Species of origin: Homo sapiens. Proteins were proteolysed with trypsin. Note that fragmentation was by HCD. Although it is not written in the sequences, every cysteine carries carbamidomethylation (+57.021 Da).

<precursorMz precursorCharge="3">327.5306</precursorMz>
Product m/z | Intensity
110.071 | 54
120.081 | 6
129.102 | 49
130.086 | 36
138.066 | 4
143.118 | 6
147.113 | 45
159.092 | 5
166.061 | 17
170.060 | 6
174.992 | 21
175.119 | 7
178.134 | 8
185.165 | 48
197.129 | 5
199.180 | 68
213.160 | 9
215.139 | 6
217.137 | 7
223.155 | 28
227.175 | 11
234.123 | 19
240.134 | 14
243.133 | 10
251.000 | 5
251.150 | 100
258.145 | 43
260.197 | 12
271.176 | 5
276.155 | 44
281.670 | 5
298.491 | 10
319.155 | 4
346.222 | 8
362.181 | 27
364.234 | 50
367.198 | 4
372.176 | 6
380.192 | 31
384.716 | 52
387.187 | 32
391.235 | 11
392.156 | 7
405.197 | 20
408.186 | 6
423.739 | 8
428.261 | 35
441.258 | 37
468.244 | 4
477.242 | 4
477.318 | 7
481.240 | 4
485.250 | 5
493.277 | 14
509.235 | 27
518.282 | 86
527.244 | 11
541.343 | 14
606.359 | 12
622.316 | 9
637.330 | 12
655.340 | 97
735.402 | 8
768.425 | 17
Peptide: VLLHLEEK [0.99]
Modifications: none
Calculated monoisotopic mass: 979.5702 Da
Precursor error: -0.3 ppm
Intensity explained: 77%
Bonds covered: 7 of 7
Neutral mass: 979.570 Da
Stretches of unproven order: none
Annotation: 251.150 is internal LH; 655.340 is y5; 518.282 is y4; 199.180 is internal LL-28; 110.071 is imm H; 384.716 is y6^2; 364.234 is internal LLH; 129.102 is y1-18; 185.165 is a2; 147.113 is y1; 276.155 is y2; 258.145 is y2-18; 441.258 is y7^2; 130.086 is y1-17; 387.187 is y3-18; 380.192 is internal HLE; 223.155 is internal LH-28; 362.181 is internal HLE-18; 509.235 is internal HLEE; 405.197 is y3; 768.425 is y6; 493.277 is internal LHLE; 637.330 is y5-18; 227.175 is internal LL; 243.133 is internal LE; 213.160 is b2; 477.318 is internal LLHL; 372.176 is internal LEE; 215.139 is internal LE-28